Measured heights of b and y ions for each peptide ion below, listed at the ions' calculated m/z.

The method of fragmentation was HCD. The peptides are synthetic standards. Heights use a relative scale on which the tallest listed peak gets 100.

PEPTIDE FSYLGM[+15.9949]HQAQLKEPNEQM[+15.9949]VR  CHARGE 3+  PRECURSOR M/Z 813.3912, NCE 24
235.108	18	b2
398.171	26	b3
445.213	23	y7(2+)
590.266	17	b10(2+)
630.324	12	y10(2+)
710.856	14	b12(2+)
775.377	82	b13(2+)
862.431	18	y14(2+)
889.420	100	y7
935.949	13	y15(2+)
964.459	74	y16(2+)
1018.462	30	y8
1021.001	25	y17(2+)
1051.467	11	b9
1102.533	11	y18(2+)
1146.557	17	y9
1179.525	15	b10
1292.609	10	b11

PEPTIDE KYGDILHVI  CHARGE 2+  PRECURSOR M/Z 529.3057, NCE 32
132.102	33	y1
231.170	18	y2
292.166	7	b2
368.229	29	y3
414.224	100	b7(2+)
463.758	16	b8(2+)
481.313	5	y4
577.298	7	b5
594.397	3	y5
690.382	71	b6
766.446	22	y7
827.441	46	b7
929.509	28	y8

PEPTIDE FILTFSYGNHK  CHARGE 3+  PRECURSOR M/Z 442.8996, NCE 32
147.113	7	y1
228.122	1	y4(2+)
261.160	34	b2
284.172	23	y2
309.653	7	y5(2+)
353.169	9	y6(2+)
374.244	4	b3
398.215	8	y3
426.704	30	y7(2+)
455.236	45	y4
475.292	4	b4
477.227	22	y8(2+)
533.769	17	y9(2+)
590.311	2	y10(2+)
618.299	50	y5
705.331	100	y6
852.400	71	y7
953.448	43	y8
1066.532	3	y9

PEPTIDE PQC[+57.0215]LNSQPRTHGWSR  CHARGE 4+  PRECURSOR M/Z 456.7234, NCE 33
175.119	11	y1
226.119	19	b2
262.151	12	y2
332.842	4	y8(3+)
386.149	24	b3
442.553	3	y11(3+)
450.233	3	y7(2+)
498.760	100	y8(2+)
505.252	24	y4
533.592	4	y13(3+)
562.789	13	y9(2+)
606.305	31	y10(2+)
613.276	6	b5
663.327	47	y11(2+)
700.308	4	b6
719.869	19	y12(2+)
799.884	5	y13(2+)

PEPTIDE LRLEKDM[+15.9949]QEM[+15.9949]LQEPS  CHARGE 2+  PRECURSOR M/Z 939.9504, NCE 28
106.050	5	y1
203.103	50	y2
270.192	6	b2
332.145	7	y3
383.277	2	b3
460.204	4	y4
512.319	11	b4
580.292	4	b9(2+)
640.414	5	b5
653.810	4	b10(2+)
710.352	11	b11(2+)
755.441	14	b6
774.381	26	b12(2+)
838.903	100	b13(2+)
887.429	8	b14(2+)
902.476	3	b7
1030.535	4	b8
1159.578	7	b9
1306.613	5	b10
1419.697	8	b11
1547.756	6	b12
1676.798	9	b13

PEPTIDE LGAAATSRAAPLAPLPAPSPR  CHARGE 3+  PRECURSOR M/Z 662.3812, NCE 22
175.119	1	y1
228.632	1	y4(2+)
242.150	1	b3
312.677	20	y6(2+)
369.219	1	y7(2+)
417.745	38	y8(2+)
453.264	11	y9(2+)
456.257	6	y4
484.270	12	b11(2+)
485.272	1	b6
509.806	1	y10(2+)
527.294	2	y5
540.812	31	b12(2+)
576.330	100	b13(2+)
624.346	60	y6
624.857	15	b14(2+)
681.399	44	b15(2+)
737.430	4	y7
765.444	2	b17(2+)
834.483	48	y8
905.520	6	y9
967.532	2	b11
1018.604	2	y10
1080.616	5	b12
1151.653	17	b13
1361.790	3	b15

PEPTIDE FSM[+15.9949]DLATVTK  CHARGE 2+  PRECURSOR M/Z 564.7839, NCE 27
147.113	22	y1
235.108	50	b2
248.160	43	y2
347.229	17	y3
382.143	7	b3
447.734	59	y8(2+)
448.277	26	y4
491.250	79	y9(2+)
497.170	16	b4
519.314	55	y5
610.254	8	b5
632.398	34	y6
681.291	6	b6
747.425	90	y7
782.339	5	b7
881.407	5	b8
894.460	100	y8
981.492	69	y9

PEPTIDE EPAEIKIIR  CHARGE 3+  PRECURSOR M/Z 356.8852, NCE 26
175.119	8	y1
201.147	2	y3(2+)
265.195	16	y4(2+)
288.203	22	y2
298.140	3	b3
321.737	46	y5(2+)
386.258	16	y6(2+)
401.287	48	y3
421.777	100	y7(2+)
470.303	14	y8(2+)
529.382	28	y4
642.466	11	y5
771.509	2	y6
842.546	1	y7

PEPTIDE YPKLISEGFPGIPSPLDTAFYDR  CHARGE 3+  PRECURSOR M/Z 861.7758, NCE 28
175.119	5	y1
290.146	2	y2
389.218	2	b3
453.209	3	y3
502.302	2	b4
518.279	2	b9(2+)
549.267	55	y9(2+)
566.805	2	b10(2+)
592.783	7	y10(2+)
595.316	13	b11(2+)
600.278	4	y4
615.386	6	b5
641.309	76	y11(2+)
651.858	9	b12(2+)
671.315	5	y5
697.851	3	y12(2+)
702.419	2	b6
772.362	13	y6
774.888	18	y14(2+)
831.461	5	b7
887.389	12	y7
1000.473	5	y8
1035.551	41	b9
1097.526	29	y9
1184.558	10	y10
1189.625	23	b11
1281.611	100	y11
1302.709	41	b12
1451.717	3	y13
1486.794	2	b14

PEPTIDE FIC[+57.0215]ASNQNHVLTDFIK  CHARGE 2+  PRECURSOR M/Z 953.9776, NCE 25
147.113	21	y1
260.197	17	y2
261.160	13	b2
407.265	37	y3
421.190	26	b3
492.228	10	b4
522.292	14	y4
579.260	7	b5
623.340	32	y5
664.852	4	y11(2+)
693.302	5	b6
708.367	10	y12(2+)
736.424	31	y6
743.886	12	y13(2+)
750.849	21	b13(2+)
821.361	7	b7
823.901	100	y14(2+)
835.492	14	y7
880.443	8	y15(2+)
880.925	22	b15(2+)
972.551	13	y8
1072.463	13	b9
1086.594	19	y9
1171.531	19	b10
1214.653	9	y10
1284.615	16	b11
1328.696	14	y11
1385.663	8	b12
1415.728	25	y12
1486.765	14	y13
1500.690	22	b13
1646.796	11	y14
1647.758	13	b14
1760.842	6	b15

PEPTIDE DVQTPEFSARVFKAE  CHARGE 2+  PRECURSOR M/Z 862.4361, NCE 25
148.060	2	y1
215.103	22	b2
219.098	3	y2
343.161	61	b3
347.193	17	y3
444.209	64	b4
494.261	7	y4
527.788	1	y9(2+)
541.262	1	b5
593.329	2	y5
615.809	2	b11(2+)
640.835	59	y11(2+)
670.304	2	b6
691.359	37	y12(2+)
749.430	3	y6
753.391	5	b13(2+)
755.388	38	y13(2+)
788.910	48	b14(2+)
804.923	21	y14(2+)
817.373	3	b7
820.468	5	y7
904.405	1	b8
907.500	13	y8
1054.568	10	y9
1131.543	3	b10
1183.611	5	y10
1230.611	5	b11
1280.663	100	y11
1377.680	11	b12
1381.711	19	y12
1505.775	1	b13
1509.770	2	y13

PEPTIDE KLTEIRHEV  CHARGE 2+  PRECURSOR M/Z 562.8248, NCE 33
242.186	8	b2
343.234	2	b3
384.188	7	y3
439.764	3	b7(2+)
442.235	5	y7(2+)
498.777	4	y8(2+)
504.285	10	b8(2+)
540.289	7	y4
653.373	18	y5
741.462	4	b6
782.416	16	y6
878.521	3	b7
883.463	100	y7
996.547	52	y8

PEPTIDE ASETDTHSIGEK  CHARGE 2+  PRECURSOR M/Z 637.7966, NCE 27
147.113	24	y1
159.076	29	b2
276.155	5	y2
288.119	10	b3
333.177	45	y3
386.203	5	y7(2+)
389.167	12	b4
443.717	5	y8(2+)
446.261	13	y4
494.241	49	y9(2+)
504.194	9	b5
533.293	34	y5
558.762	79	y10(2+)
564.744	2	b11(2+)
602.278	100	y11(2+)
605.241	7	b6
670.352	32	y6
742.300	12	b7
771.400	41	y7
829.332	10	b8
886.427	52	y8
942.416	14	b9
987.474	65	y9
999.438	6	b10
1116.517	25	y10
1128.480	20	b11
1203.549	3	y11

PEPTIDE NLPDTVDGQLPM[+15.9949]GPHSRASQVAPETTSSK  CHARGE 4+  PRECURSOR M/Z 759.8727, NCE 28
147.113	6	y1
228.134	28	b2
234.145	7	y2
321.177	7	y3
325.187	5	b3
375.187	5	y7(2+)
410.706	2	y8(2+)
422.225	3	y4
523.272	8	y5
640.330	2	b6
652.315	4	y6
661.990	43	y19(3+)
663.986	3	b19(3+)
681.355	4	y13(2+)
699.685	12	y20(3+)
724.871	10	y14(2+)
749.368	41	y7
755.357	5	b7
761.378	19	y22(3+)
799.720	26	y23(3+)
820.405	15	y8
832.743	10	y24(3+)
841.926	9	y16(2+)
866.426	12	y25(3+)
870.437	18	y17(2+)
904.768	9	y26(3+)
916.441	22	b17(2+)
919.473	6	y9
937.119	40	y27(3+)
943.955	6	y18(2+)
951.960	3	b18(2+)
992.481	100	y19(2+)
995.476	5	b19(2+)
1049.023	18	y20(2+)
1059.505	2	b20(2+)
1113.053	4	y21(2+)
1134.564	3	y11
1141.563	15	y22(2+)
1144.558	3	b22(2+)
1199.077	15	y23(2+)
1248.611	2	y24(2+)